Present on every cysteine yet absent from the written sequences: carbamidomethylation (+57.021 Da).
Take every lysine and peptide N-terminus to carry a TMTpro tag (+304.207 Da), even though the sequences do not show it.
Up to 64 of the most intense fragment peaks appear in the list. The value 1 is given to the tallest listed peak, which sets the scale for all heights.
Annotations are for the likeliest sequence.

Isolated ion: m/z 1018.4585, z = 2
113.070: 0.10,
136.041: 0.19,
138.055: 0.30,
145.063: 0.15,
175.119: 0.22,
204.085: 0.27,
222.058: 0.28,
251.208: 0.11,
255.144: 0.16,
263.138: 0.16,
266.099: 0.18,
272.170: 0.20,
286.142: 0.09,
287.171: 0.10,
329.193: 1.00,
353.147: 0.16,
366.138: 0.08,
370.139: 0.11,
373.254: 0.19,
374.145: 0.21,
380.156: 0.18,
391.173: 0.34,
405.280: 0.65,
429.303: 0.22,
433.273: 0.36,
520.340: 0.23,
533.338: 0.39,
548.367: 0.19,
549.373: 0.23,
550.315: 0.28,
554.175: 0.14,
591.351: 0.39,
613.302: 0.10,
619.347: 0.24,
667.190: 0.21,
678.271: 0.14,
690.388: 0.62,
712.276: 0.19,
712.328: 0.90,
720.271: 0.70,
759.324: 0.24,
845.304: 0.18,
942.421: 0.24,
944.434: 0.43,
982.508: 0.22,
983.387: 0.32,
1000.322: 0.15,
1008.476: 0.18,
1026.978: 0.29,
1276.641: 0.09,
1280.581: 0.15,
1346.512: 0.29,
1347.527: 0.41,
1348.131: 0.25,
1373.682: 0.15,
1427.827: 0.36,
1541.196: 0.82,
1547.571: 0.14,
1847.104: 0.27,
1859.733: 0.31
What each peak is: y(1) +R 175.12, y(2) +P 272.17, y(3) +G 329.19, y(7) 759.32, y(12) 1346.51, b(1) +Q 433.27, b(2) +W 619.35, b(3) +A 690.39, y(2)-NH3 255.14, a(1) 405.28, a(2) 591.35, y(12) iso1 1347.53
Best hit: QWAPCNSEGEEDGPR 99%
Modifications: only the fixed ones | Formula: C78[13C]7H127N23[15N]2O31S | Precursor error: -0.1 ppm | Share of listed intensity explained: 29% | Bonds covered: 7 of 14 | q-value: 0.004 | Protein: Paraneoplastic antigen-like protein 8B (PNMA8B, Q9ULN7) | Protein positions: 237-251 | Protein's organism: Homo sapiens | Measured neutral mass: 2034.902 Da | Order taken from the database: P4-E8, G9-D12

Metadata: Sampled organism(s): Homo sapiens. Sample conditions: run type: fraction series; material: spinal cord tissue; extract: high-pH reversed-phase peptide fraction; fraction: 43. Peptides were produced with trypsin as the protease. Note that the data were acquired on Orbitrap Astral with HCD fragmentation.